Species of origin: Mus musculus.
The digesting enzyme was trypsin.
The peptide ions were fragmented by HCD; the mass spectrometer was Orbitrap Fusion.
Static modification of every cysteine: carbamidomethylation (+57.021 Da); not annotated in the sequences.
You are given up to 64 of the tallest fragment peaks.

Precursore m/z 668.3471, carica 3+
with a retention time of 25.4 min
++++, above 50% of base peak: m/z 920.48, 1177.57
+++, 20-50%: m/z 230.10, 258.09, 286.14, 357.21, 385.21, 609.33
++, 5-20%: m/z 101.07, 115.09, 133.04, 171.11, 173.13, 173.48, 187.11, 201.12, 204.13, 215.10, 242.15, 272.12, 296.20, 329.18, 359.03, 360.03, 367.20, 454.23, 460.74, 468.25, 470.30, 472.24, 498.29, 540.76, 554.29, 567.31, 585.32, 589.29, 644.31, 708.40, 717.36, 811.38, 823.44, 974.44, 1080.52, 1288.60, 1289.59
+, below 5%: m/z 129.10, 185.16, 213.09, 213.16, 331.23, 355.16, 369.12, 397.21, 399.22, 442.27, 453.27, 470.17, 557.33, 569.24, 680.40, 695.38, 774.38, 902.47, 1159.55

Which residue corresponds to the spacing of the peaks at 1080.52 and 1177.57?
The residue matching the gap of 97.05 is proline (P), residue mass 97.05.

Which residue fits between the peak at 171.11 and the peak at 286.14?
Observed 115.03, residue mass 115.03, matched to aspartate (D).

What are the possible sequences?
LGDVISIQPCPDVK(+114.04)YGK
Confidence in the match: 99%
Next best: none found

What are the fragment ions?
101.07 imm Q, 129.10 y1-18, 133.04 imm C(cam), 171.11 b2, 173.13 IS-28 internal, 185.16 VI-28 internal, 187.11 y2-17, 201.12 IS internal, 204.13 y2, 213.09 PD internal, 213.16 VI internal, 215.10 DV internal, 230.10 PC-28 internal, 242.15 IQ internal, 258.09 PC internal, 272.12 GDV internal, 286.14 b3, 329.18 SIQ internal, 357.21 a4, 367.20 y3, 385.21 b4, 442.27 ISIQ internal, 460.74 y7(2+), 470.17 PCPD internal, 470.30 a5, 498.29 b5, 540.76 y8(2+), 554.29 PDVK(+114.04) internal, 557.33 a6, 567.31 b6-18, 569.24 PCPDV internal, 585.32 b6, 589.29 y9(2+), 609.33 y4, 644.31 y10-18(2+), 680.40 b7-18, 708.40 y5, 717.36 PDVK(+114.04)Y internal, 774.38 PDVK(+114.04)YG internal, 811.38 PCPDVK(+114.04) internal, 823.44 y6, 902.47 y7-18, 920.48 y7, 1080.52 y8, 1159.55 y9-18, 1177.57 y9, 1288.60 y10-17

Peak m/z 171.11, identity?
Ion b2 is the peak at m/z 171.11: the first 2 residues (LG), charge 1+.

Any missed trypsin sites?
None present.

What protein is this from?
Transitional endoplasmic reticulum ATPase (Vcp, Q01853), residues 96 to 112.

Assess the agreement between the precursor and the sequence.
By calculation the m/z is 668.3471, which means an error of +0.1 ppm.